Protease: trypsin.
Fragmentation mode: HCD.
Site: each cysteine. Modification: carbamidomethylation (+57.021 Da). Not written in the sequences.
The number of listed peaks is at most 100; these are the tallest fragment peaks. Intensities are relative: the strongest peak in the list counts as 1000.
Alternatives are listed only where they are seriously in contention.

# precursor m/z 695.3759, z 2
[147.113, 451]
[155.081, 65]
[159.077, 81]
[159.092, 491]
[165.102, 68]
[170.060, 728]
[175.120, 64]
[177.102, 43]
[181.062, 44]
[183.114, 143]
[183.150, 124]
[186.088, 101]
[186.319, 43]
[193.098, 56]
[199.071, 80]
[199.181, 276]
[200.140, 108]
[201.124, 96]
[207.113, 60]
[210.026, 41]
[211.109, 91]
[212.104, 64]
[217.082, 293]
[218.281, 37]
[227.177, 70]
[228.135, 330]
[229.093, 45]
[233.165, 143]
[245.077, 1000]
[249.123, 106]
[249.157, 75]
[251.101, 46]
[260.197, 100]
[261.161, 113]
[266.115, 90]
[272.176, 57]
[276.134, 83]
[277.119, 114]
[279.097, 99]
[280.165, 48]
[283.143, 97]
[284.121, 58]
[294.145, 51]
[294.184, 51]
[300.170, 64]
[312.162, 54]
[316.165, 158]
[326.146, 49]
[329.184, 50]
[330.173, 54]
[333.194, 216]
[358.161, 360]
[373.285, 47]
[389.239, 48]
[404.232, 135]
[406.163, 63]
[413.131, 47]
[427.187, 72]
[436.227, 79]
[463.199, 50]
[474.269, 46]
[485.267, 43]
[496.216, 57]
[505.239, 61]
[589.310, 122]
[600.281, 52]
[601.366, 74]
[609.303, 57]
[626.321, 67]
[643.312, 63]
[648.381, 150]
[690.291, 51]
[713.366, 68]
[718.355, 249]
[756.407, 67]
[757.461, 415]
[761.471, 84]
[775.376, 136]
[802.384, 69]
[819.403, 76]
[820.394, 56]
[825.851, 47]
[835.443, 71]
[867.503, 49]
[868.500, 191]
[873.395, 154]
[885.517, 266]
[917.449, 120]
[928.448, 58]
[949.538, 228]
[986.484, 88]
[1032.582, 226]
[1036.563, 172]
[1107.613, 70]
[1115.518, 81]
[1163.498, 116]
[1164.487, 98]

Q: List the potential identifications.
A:
- DELFQGVNNILK (secure, 99%)

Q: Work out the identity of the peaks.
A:
m/z 147.113: y1
m/z 217.082: a2
m/z 245.077: b2
m/z 260.197: y2
m/z 358.161: b3
m/z 373.285: y3
m/z 601.366: y5
m/z 757.461: y7
m/z 868.500: y8-NH3
m/z 885.517: y8
m/z 1032.582: y9